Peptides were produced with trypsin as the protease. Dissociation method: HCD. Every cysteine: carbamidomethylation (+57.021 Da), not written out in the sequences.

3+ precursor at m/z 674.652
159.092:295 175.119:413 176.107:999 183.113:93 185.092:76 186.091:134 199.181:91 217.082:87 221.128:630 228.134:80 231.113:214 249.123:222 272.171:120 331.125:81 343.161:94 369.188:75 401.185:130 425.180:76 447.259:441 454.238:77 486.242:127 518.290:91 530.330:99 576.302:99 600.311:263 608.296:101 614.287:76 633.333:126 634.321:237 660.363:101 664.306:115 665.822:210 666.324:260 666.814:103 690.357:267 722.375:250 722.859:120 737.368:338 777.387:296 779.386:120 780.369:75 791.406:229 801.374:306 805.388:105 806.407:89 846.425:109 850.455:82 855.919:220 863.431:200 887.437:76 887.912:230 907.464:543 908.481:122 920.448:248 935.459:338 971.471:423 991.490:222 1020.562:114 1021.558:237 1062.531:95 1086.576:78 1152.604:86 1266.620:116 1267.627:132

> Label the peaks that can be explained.
175.12 is y1+, 221.13 is a2+, 231.11 is b2-H2O+, 249.12 is b2+, 331.13 is TDN internal, 343.16 is DNL internal, 369.19 is y6-CH4SO++, 401.19 is y6++, 454.24 is y8-CH4SO++, 486.24 is y8++, 576.30 is y10-CH4SO++, 600.31 is y5-CH4SO+, 608.30 is y10++, 664.31 is y5+, 665.82 is y11++, 666.32 is y11++ 13C, 737.37 is y6-CH4SO+, 779.39 is y13++, 801.37 is y6+, 850.46 is y7-CH4SO+, 971.47 is y8+, 1020.56 is y9-CH4SO+, 1266.62 is y11-CH4SO+, 1267.63 is y11-CH4SO+ 13C

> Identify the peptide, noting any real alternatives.
FTTDNLDMLGLHM[+15.9949]NVER
Estimated probability: 99%

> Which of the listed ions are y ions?
y1, y5, y6, y8, y10, y11 and y13.

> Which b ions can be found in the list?
b2.

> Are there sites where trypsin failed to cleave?
It has none.